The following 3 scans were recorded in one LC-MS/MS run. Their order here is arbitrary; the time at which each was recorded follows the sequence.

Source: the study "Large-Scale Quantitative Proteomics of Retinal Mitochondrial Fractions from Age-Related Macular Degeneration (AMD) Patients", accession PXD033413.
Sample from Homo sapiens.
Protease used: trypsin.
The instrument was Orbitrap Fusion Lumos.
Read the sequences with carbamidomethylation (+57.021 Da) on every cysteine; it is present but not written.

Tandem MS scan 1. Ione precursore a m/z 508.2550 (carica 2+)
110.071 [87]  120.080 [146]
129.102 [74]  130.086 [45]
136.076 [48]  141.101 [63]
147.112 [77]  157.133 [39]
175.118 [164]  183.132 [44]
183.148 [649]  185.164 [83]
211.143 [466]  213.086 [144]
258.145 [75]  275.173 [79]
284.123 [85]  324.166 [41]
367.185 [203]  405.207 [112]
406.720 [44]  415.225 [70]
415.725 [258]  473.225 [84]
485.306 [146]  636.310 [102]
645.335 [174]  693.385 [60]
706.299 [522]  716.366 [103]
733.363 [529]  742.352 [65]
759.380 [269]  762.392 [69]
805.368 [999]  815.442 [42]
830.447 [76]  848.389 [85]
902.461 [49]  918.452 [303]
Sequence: PLVGEDTER (0.99)
Fragment matches:
110.071 [87] [unassigned]  120.080 [146] [unassigned]
129.102 [74] [unassigned]  130.086 [45] [unassigned]
136.076 [48] [unassigned]  141.101 [63] [unassigned]
147.112 [77] [unassigned]  157.133 [39] [unassigned]
175.118 [164] [y1]  183.132 [44] [unassigned]
183.148 [649] [a2]  185.164 [83] [unassigned]
211.143 [466] [b2]  213.086 [144] [unassigned]
258.145 [75] [unassigned]  275.173 [79] [unassigned]
284.123 [85] [unassigned]  324.166 [41] [unassigned]
367.185 [203] [unassigned]  405.207 [112] [y3]
406.720 [44] [unassigned]  415.225 [70] [unassigned]
415.725 [258] [unassigned]  473.225 [84] [unassigned]
485.306 [146] [unassigned]  636.310 [102] [unassigned]
645.335 [174] [unassigned]  693.385 [60] [unassigned]
706.299 [522] [y6]  716.366 [103] [unassigned]
733.363 [529] [unassigned]  742.352 [65] [unassigned]
759.380 [269] [unassigned]  762.392 [69] [unassigned]
805.368 [999] [y7]  815.442 [42] [unassigned]
830.447 [76] [unassigned]  848.389 [85] [unassigned]
902.461 [49] [unassigned]  918.452 [303] [y8]
RT (min): 27.0

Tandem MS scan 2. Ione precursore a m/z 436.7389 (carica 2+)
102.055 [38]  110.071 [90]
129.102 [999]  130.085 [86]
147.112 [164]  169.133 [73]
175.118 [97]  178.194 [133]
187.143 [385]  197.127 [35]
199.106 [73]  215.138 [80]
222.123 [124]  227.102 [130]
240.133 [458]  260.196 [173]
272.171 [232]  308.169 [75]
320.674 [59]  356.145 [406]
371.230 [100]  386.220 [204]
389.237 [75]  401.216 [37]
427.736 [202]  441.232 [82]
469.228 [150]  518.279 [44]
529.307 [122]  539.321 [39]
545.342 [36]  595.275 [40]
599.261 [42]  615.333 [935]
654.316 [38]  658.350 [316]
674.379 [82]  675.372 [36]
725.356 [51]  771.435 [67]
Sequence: EKPEEIK (0.90)
Fragment matches:
102.055 [38] [a1]  110.071 [90] [unassigned]
129.102 [999] [y1-H2O]  130.085 [86] [y1-NH3]
147.112 [164] [y1]  169.133 [73] [unassigned]
175.118 [97] [unassigned]  178.194 [133] [unassigned]
187.143 [385] [unassigned]  197.127 [35] [unassigned]
199.106 [73] [unassigned]  215.138 [80] [unassigned]
222.123 [124] [unassigned]  227.102 [130] [unassigned]
240.133 [458] [b2-H2O]  260.196 [173] [y2]
272.171 [232] [unassigned]  308.169 [75] [y5^2]
320.674 [59] [unassigned]  356.145 [406] [int(PEE)]
371.230 [100] [y3-H2O]  386.220 [204] [unassigned]
389.237 [75] [y3]  401.216 [37] [unassigned]
427.736 [202] [precursor-H2O^2]  441.232 [82] [unassigned]
469.228 [150] [int(PEEI)]  518.279 [44] [y4]
529.307 [122] [unassigned]  539.321 [39] [unassigned]
545.342 [36] [unassigned]  595.275 [40] [b5-H2O]
599.261 [42] [unassigned]  615.333 [935] [y5]
654.316 [38] [unassigned]  658.350 [316] [unassigned]
674.379 [82] [unassigned]  675.372 [36] [unassigned]
725.356 [51] [unassigned]  771.435 [67] [unassigned]
RT (min): 21.5

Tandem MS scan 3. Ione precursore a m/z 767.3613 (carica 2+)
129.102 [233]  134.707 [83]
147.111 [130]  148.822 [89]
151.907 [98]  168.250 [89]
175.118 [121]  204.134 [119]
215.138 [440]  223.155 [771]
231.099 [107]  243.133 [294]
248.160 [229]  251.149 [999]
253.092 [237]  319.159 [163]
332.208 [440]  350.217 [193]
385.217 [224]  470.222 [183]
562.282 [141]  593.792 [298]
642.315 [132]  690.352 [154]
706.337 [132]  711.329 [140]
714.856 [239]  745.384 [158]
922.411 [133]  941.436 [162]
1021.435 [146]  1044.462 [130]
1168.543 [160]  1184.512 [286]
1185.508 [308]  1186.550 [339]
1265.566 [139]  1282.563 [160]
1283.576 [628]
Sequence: HLVYESDQN[Deamidated]KDGK (0.85); alternatively HLVYESDQ[Deamidated]NKDGK (0.05)
The site of the modification is ambiguous.
Fragment matches (top candidate):
129.102 [233] [y1-H2O]  134.707 [83] [unassigned]
147.111 [130] [y1]  148.822 [89] [unassigned]
151.907 [98] [unassigned]  168.250 [89] [unassigned]
175.118 [121] [unassigned]  204.134 [119] [y2]
215.138 [440] [unassigned]  223.155 [771] [a2]
231.099 [107] [unassigned]  243.133 [294] [unassigned]
248.160 [229] [unassigned]  251.149 [999] [b2]
253.092 [237] [unassigned]  319.159 [163] [y3]
332.208 [440] [b3-H2O]  350.217 [193] [b3]
385.217 [224] [unassigned]  470.222 [183] [unassigned]
562.282 [141] [y5]  593.792 [298] [unassigned]
642.315 [132] [b5]  690.352 [154] [y6]
706.337 [132] [unassigned]  711.329 [140] [unassigned]
714.856 [239] [unassigned]  745.384 [158] [unassigned]
922.411 [133] [unassigned]  941.436 [162] [unassigned]
1021.435 [146] [y9]  1044.462 [130] [unassigned]
1168.543 [160] [unassigned]  1184.512 [286] [y10]
1185.508 [308] [y10+i]  1186.550 [339] [unassigned]
1265.566 [139] [y11-H2O]  1282.563 [160] [unassigned]
1283.576 [628] [y11]
RT (min): 22.9